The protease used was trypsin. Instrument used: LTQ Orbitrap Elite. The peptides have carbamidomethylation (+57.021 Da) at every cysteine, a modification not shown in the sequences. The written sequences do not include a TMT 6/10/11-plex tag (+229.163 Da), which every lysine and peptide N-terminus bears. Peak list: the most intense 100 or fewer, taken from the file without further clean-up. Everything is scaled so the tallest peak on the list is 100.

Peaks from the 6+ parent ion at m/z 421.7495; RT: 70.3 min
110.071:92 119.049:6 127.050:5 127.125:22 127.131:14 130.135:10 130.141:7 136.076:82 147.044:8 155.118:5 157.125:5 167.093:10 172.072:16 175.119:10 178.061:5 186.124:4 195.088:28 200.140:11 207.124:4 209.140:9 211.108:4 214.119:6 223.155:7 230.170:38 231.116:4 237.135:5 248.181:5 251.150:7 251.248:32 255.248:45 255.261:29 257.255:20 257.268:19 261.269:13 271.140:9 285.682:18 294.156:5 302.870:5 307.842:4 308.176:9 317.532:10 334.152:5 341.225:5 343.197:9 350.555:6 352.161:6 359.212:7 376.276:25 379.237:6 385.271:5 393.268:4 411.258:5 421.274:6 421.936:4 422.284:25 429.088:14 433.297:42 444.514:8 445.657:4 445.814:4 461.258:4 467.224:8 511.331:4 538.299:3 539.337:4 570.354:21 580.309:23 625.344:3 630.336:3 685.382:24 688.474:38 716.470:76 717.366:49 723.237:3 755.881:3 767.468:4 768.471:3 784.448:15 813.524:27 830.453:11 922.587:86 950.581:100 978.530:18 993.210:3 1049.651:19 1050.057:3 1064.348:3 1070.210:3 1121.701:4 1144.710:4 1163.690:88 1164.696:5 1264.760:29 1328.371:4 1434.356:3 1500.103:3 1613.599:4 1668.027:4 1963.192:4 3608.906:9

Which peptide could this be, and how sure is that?
#1 EKPHVNIGTIGHVDHGK [confident, 99%]

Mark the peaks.
376.276 = y1 +K; 433.297 = y2 +G; 570.354 = y3 +H; 285.682 = y3++; 685.382 = y4 +D; 343.197 = y4++; 784.448 = y5 +V; 461.258 = y6++ +H; 307.842 = y6+++; 978.530 = y7 +G; 625.344 = y10++ +GTI; 359.212 = b1 +E; 716.470 = b2 +K; 813.524 = b3 +P; 950.581 = b4 +H; 317.532 = b4+++; 1049.651 = b5 +V; 350.555 = b5+++; 1163.690 = b6 +N; 688.474 = a2; 922.587 = a4; 167.093 = GH-CO internal; 186.124 = VN-CO internal; 195.088 = GH internal; 209.140 = HV-CO internal; 214.119 = VN internal; 237.135 = HV internal; 294.156 = GHV internal; 352.161 = HVD internal; 110.071 = imm. H; 230.170 = whole tag; 127.125 = tag reporter; 127.131 = tag reporter; 130.135 = tag reporter; 130.141 = tag reporter; 1164.696 = b6 M+1